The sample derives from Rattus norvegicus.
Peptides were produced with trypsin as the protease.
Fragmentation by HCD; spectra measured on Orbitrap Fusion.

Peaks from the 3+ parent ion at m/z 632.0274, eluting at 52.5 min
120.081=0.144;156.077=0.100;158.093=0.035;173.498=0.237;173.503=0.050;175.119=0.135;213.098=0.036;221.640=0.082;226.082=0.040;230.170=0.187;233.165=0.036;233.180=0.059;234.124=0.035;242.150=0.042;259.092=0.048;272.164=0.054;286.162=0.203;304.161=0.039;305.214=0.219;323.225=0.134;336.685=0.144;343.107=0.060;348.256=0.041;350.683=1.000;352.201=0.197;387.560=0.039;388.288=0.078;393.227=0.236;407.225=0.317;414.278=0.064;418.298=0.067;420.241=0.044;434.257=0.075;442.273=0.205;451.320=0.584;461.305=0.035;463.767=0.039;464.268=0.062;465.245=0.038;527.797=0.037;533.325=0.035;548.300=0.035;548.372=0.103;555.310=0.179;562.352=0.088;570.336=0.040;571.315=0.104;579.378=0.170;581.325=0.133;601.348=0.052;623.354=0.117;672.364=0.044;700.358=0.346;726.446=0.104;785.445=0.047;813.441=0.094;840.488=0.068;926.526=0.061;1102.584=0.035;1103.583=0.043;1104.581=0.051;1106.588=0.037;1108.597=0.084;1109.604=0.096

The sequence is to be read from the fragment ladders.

Precursor (3+) at m/z 632.0274: neutral mass 1893.060 Da.

y series, C-terminal end first, starting from the mass of water plus a proton (19.018):
y1 451.320: +432.302 = K(+304.21)
y2 579.378: +128.058 = Q
y3 726.446: +147.068 = F
y4 840.488: +114.042 = N
Difference between MH+ and the last y ion: 1053.58 = an unassigned stretch

b series, N-terminal end first, starting from the mass of a proton (1.007):
b1 442.273: +441.266 = H with the terminal +304.21
b2 571.315: +129.042 = E
b3 700.358: +129.043 = E
b4 813.441: +113.083 = L/I
b5 926.526: +113.085 = L/I

b 926.526 plus y 840.488 differs from the neutral mass plus two protons by 128.06 = Q

The peptide comes out as [TMTpro]-HEEILQNFQK[TMTpro], calculated mass 1893.061 Da. The steps do not tell L from I, so the letters chosen there are not shown by the ladders.

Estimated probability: 99%
Fragment annotation: {"120.081": "immonium F", "221.640": "b1 2+", "242.150": "internal-LQ", "259.092": "internal-EE", "286.162": "b2 2+", "305.214": "cleaved tag", "350.683": "b3 2+", "407.225": "b4 2+", "414.278": "a1", "442.273": "b1", "451.320": "y1", "463.767": "b5 2+", "527.797": "b6 2+", "562.352": "y2-NH3", "571.315": "b2", "579.378": "y2", "672.364": "a3", "700.358": "b3", "726.446": "y3", "785.445": "a4", "813.441": "b4", "840.488": "y4", "926.526": "b5"}